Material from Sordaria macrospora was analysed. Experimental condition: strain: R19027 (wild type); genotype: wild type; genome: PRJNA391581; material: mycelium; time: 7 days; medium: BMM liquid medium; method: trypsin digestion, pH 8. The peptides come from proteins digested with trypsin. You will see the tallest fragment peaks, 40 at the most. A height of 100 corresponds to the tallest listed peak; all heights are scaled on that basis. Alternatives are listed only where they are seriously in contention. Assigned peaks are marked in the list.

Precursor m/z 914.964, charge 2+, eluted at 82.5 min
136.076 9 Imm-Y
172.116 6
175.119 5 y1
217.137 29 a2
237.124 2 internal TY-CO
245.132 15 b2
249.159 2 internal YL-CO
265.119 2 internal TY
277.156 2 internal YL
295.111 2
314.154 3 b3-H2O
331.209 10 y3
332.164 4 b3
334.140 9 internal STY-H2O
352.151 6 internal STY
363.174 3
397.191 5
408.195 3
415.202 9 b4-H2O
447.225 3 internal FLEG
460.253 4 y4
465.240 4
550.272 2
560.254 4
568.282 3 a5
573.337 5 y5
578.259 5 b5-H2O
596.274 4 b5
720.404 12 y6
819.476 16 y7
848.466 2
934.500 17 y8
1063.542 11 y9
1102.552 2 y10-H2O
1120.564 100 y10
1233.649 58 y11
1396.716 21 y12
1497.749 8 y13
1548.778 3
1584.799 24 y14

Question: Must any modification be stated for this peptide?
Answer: None to report.

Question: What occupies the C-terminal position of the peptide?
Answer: Arginine [R].

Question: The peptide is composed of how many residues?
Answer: Number of residues: 16.

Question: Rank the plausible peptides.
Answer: MISTYLGEDVFLEGVR, firm, 99%

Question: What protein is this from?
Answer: Aminopeptidase (SMACR_00380, A0A8S8ZP02), residues 508 to 523.